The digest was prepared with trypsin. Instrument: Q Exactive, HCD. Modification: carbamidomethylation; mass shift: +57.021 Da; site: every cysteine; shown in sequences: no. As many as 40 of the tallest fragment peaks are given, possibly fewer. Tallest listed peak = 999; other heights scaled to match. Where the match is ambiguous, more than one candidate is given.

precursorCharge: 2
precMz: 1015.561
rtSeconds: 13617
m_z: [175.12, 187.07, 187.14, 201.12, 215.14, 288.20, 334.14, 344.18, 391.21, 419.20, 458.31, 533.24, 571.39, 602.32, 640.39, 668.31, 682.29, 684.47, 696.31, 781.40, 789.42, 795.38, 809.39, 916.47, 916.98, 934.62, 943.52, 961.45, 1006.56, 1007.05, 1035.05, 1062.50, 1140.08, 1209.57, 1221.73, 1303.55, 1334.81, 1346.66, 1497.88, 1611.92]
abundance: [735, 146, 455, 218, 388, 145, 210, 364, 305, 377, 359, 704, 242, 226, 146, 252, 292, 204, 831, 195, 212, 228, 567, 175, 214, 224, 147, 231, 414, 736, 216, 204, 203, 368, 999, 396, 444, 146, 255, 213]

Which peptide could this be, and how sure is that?
  [Gln->pyro-Glu]-QLGHNYIGTEHLLLGLIR (prob. 99%)

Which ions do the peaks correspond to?
175.12  y1
288.20  y2
391.21  a4
419.20  b4
458.31  y4
533.24  b5
571.39  y5
668.31  a6
684.47  y6
696.31  b6
781.40  a7
809.39  b7
934.62  y8
1006.56  p-H2O++
1007.05  p-NH3++
1221.73  y11
1334.81  y12
1497.88  y13
1611.92  y14

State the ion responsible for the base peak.
Ion y11 is the peak at m/z 1221.73: the last 11 residues (GTEHLLLGLIR), charge 1+.

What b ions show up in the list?
b4, b5, b6 and b7.